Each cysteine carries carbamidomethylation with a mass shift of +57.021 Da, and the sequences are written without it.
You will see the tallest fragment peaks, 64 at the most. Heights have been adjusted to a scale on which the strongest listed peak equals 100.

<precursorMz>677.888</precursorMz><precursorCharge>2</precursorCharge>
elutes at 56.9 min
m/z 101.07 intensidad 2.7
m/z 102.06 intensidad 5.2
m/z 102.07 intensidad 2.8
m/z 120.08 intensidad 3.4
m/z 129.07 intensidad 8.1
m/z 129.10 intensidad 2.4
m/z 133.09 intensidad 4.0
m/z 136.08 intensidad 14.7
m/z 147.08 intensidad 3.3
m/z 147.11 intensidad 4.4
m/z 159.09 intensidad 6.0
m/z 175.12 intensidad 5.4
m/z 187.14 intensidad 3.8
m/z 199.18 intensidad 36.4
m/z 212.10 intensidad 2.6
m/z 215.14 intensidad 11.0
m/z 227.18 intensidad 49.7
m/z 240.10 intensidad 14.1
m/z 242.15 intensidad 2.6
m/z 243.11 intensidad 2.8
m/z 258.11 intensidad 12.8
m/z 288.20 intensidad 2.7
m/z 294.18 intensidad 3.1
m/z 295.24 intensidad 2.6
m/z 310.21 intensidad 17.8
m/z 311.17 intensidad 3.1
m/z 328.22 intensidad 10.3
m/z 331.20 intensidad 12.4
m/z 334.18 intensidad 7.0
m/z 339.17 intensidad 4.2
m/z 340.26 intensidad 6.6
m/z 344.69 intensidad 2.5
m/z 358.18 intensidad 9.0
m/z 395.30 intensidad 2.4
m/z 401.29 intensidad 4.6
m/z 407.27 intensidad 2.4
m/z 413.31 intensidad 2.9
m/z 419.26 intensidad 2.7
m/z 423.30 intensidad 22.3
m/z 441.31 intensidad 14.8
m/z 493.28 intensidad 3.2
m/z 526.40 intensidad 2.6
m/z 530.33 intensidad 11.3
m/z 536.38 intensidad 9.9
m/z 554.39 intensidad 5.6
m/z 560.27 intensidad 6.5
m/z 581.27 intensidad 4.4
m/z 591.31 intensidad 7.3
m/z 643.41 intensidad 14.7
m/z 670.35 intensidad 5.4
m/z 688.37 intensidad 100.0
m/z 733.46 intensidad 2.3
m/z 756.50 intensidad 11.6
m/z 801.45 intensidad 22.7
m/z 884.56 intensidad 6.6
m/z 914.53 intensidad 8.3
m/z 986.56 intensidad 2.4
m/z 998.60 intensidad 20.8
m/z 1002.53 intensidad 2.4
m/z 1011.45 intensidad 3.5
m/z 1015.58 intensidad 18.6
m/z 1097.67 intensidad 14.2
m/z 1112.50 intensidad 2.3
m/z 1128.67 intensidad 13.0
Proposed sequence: EQVNQLIELLR [0.99]
Elemental formula: C59H103N17O19
Bond coverage: 9 of 10
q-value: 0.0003
Protein: Slr0869 protein (slr0869, P73765)
Location: 13-23
Taxon: Synechocystis sp.
Peaks accounted for: 998.60 [y8], 643.41 [y5], 1097.67 [y9], 240.10 [b2-H2O], 258.11 [b2], 756.50 [y6], 530.33 [y4], 884.56 [y7], 175.12 [y1], 102.06 [a1], 401.29 [y3], 581.27 [b5-H2O], 339.17 [b3-H2O], 101.07 [imm(Q)], 288.20 [y2]
Further peaks fit a co-eluting peptide: ILLTIIPPYPSK (2+, m/z 677.92): 147.11 [y1], 227.18 [b2], 331.20 [y3], 340.26 [b3], 441.31 [b4], 554.39 [b5], 591.31 [y5], 688.37 [y6], 801.45 [y7], 914.53 [y8], 1015.58 [y9], 1128.67 [y10]

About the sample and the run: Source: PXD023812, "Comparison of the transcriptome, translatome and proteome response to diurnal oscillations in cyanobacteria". Sample organism: Synechocystis sp. PCC 6803 substr. GT-I. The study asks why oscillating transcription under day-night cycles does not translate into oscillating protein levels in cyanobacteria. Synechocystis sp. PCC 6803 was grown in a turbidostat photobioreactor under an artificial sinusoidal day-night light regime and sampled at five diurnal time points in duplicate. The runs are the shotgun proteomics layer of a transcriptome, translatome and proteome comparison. Sample details: strain: PCC 6803 substrain GT-I; material: cells; medium: BG-11; setting: turbidostat photobioreactor, artificial day-night light regime, 7% CO2. The protease here was trypsin. The peptide ions were fragmented by HCD; the mass spectrometer was Q Exactive HF.